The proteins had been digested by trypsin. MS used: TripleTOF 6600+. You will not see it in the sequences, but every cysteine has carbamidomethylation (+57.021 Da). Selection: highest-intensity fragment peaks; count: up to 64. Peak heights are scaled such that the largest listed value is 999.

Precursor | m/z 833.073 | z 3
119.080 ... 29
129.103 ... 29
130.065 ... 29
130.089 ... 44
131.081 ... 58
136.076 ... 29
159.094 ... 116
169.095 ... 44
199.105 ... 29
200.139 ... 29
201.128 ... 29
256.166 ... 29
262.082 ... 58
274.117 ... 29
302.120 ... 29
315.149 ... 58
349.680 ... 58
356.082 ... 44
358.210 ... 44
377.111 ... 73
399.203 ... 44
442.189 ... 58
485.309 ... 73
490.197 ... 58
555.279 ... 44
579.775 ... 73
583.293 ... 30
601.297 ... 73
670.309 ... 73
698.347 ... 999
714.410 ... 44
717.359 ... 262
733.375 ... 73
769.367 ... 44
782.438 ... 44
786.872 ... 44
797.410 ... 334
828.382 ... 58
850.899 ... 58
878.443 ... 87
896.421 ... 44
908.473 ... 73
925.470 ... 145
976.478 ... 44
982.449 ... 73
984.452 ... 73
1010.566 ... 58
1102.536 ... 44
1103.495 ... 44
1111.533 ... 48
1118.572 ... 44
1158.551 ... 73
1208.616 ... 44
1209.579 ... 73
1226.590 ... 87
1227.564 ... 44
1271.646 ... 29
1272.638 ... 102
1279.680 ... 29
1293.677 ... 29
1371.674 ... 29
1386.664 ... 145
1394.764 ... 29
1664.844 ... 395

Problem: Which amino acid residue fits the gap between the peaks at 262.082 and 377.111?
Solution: The residue mass of aspartate (D) is 115.027, which matches the gap of 115.029.

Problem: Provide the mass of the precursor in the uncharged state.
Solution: 2496.197 Da, from (m/z − 1.00728) × 3.

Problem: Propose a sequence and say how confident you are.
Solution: TCDIKVPTQDIDWQVPEGGGGPK
How sure: near certain, 99%

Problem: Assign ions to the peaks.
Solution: 358.210: y4, 601.297: y7, 698.347: y8, 349.680: y8^2, 797.410: y9, 925.470: y10, 1111.533: y11, 1226.590: y12, 1118.572: y21^2, 262.082: b2, 377.111: b3, 490.197: b4, 717.359: b6, 1158.551: b10, 579.775: b10^2, 1271.646: b11, 1386.664: b12, 786.872: b13^2, 850.899: b14^2, 129.103: y1-H2O, 583.293: y7-H2O, 399.203: b7-NH3^2, 555.279: int(PTQDI), 670.309: int(PTQDID), 159.094: imm(W)

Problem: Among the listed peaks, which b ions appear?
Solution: b2, b3, b4, b6, b10, b11, b12, b13 and b14.

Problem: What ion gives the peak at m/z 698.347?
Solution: That peak, m/z 698.347, is y8: the last 8 residues (PEGGGGPK), charge 1+.